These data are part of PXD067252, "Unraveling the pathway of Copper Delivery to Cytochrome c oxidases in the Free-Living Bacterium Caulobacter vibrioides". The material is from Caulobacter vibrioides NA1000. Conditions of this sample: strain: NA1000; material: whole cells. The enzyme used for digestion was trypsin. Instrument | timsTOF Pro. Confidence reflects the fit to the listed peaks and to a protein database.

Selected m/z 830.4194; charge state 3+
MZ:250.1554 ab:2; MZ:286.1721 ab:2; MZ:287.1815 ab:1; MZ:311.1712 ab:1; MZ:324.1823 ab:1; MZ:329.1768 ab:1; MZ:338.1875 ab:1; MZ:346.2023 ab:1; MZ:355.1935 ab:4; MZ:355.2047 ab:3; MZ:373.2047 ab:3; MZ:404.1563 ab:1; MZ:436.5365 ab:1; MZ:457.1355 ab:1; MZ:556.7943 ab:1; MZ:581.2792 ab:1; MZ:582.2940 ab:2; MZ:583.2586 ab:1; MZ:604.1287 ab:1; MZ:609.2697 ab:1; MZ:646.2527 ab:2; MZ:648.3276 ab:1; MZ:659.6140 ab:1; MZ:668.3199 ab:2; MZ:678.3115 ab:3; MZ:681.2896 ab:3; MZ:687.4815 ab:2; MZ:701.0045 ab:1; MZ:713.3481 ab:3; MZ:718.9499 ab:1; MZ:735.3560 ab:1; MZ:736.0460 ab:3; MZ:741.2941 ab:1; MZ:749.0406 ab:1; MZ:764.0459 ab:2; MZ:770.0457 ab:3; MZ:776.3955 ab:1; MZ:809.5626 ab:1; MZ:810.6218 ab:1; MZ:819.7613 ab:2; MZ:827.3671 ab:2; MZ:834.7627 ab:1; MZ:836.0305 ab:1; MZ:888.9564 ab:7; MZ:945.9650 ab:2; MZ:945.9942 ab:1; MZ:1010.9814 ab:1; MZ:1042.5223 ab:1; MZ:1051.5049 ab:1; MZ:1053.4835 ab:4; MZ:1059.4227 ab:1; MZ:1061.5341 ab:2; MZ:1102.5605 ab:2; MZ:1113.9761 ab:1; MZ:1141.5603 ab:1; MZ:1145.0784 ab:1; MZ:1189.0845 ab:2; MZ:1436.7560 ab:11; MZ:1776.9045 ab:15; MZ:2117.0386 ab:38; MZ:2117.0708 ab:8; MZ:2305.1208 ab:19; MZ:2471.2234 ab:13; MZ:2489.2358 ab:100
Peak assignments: 346.20 = y4; 556.79 = y11++; 1436.76 = y14 +PNI; 776.40 = y15++ +D; 1776.90 = y18 +PAG; 888.96 = y18++; 945.97 = y19++ +N; 2117.04 = y21 +PE; 735.36 = y22+++ +S; 2305.12 = y23 +T; 286.17 = b3 +IAT; 373.20 = b4 +S; 713.35 = b7 +PEN; 1053.48 = b11; 329.18 = y4-NH3; 355.19 = b4-H2O; 2489.24 = p
ID: IATSPENPAGDPNIRPQQAGEAAGK (90%)
PTMs: none
Molecular formula: C104H169N33O38
Error: +2.3 ppm
Bonds covered: 9 of 24
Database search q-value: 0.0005
Protein: Uncharacterized protein (CCNA_02197, A0A0H3C8G3)
Location: 27-51
Measured neutral mass: 2488.236 Da
Termini: one end was not made by the enzyme
Residues whose order the peaks leave open: I1-A2, P5-E6, P8-G10, P12-I14, R15-E21, A22-K25